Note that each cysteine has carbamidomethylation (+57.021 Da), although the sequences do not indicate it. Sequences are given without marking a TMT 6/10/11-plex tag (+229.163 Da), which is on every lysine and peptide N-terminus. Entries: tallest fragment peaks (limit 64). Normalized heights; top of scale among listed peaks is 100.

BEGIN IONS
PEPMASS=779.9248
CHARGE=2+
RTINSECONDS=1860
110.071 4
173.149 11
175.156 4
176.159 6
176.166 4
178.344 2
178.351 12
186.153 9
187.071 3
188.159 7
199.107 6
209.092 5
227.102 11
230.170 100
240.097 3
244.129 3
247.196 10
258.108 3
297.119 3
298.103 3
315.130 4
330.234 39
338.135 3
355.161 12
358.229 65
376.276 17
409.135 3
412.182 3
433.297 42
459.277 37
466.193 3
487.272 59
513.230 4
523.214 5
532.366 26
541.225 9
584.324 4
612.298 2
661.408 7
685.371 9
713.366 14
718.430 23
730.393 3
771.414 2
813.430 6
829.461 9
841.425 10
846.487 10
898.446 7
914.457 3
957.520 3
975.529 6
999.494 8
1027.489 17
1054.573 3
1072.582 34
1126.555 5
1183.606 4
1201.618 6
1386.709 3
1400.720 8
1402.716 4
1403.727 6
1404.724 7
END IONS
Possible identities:
* QEPEQGEVGK (0.99)
Modifications: only the fixed ones; Theoretical neutral mass: 1557.8404 Da; Mass error: -3.5 ppm; Backbone bonds with an ion: 9 of 9; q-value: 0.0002; Source protein: Solute carrier family 38 member 10 (SLC38A10, Q9HBR0); Location: 550-559; Organism: Homo sapiens; Observed mass: 1557.835 Da
Interpreted peaks: 187.071 [internal-GE], 199.107 [internal-EP-CO], 209.092 [internal-EP-H2O], 227.102 [internal-EP], 230.170 [tag ion], 240.097 [internal-EQ-H2O], 258.108 [internal-EQ], 297.119 [internal-EQG-H2O], 315.130 [internal-EQG], 330.234 [a1], 355.161 [internal-PEQ], 358.229 [b1], 376.276 [y1], 412.182 [internal-PEQG], 433.297 [y2], 459.277 [a2], 487.272 [b2], 532.366 [y3], 541.225 [internal-PEQGE], 584.324 [b3], 661.408 [y4], 685.371 [a4], 713.366 [b4], 718.430 [y5], 771.414 [prec-NH3++], 813.430 [a5], 829.461 [y6-NH3], 841.425 [b5], 846.487 [y6], 898.446 [b6], 957.520 [y7-H2O], 975.529 [y7], 999.494 [a7], 1027.489 [b7], 1054.573 [y8-H2O], 1072.582 [y8], 1126.555 [b8], 1183.606 [y9-H2O], 1201.618 [y9]

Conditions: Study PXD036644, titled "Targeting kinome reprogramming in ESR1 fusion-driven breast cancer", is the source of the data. The study covers Homo sapiens and Mus musculus. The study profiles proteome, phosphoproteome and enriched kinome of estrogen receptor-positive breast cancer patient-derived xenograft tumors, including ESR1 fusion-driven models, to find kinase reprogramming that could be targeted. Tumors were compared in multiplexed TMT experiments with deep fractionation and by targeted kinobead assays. The protease here was trypsin. The fragmentation method was HCD, and the measurements were made on LTQ Orbitrap.